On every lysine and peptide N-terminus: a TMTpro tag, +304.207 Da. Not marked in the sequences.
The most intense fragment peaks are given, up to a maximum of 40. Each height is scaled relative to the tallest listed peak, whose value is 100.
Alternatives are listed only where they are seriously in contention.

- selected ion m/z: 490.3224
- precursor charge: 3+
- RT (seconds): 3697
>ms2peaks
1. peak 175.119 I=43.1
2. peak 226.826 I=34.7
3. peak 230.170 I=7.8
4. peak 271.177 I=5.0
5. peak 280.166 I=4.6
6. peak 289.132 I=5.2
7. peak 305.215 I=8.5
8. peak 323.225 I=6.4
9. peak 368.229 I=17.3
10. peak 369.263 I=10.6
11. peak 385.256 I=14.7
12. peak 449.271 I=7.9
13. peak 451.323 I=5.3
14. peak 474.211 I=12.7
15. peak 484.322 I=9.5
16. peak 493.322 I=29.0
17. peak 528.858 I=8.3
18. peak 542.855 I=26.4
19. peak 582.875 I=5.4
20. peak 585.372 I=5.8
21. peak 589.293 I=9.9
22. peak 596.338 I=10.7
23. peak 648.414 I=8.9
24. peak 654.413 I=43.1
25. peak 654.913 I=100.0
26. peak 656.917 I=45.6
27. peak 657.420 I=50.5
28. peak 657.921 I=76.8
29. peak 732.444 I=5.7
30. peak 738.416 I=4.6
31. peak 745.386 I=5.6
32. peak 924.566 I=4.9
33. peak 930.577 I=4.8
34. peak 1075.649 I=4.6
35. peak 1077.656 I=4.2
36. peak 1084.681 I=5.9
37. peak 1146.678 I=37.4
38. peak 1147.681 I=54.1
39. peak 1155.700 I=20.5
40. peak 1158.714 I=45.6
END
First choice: KFTVPLR - 0.99
Modifications: only the fixed ones
Calculated monoisotopic mass: 1467.9423 Da
Precursor error: +2.1 ppm
Cleavages seen: 5 of 6
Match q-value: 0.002
Order not fixed by the main ion series: P5-L6
Annotation: 175.119 y1; 493.322 b3^2; 542.855 b4^2; 368.229 y3-NH3; 385.256 y3; 369.263 b1^2; 484.322 y4; 305.215 intact tag; 585.372 y5; 732.444 y6; 582.875 b5-NH3^2; 271.177 y2-NH3

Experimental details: Cleaved with trypsin. The spectra were recorded on Orbitrap Fusion Lumos.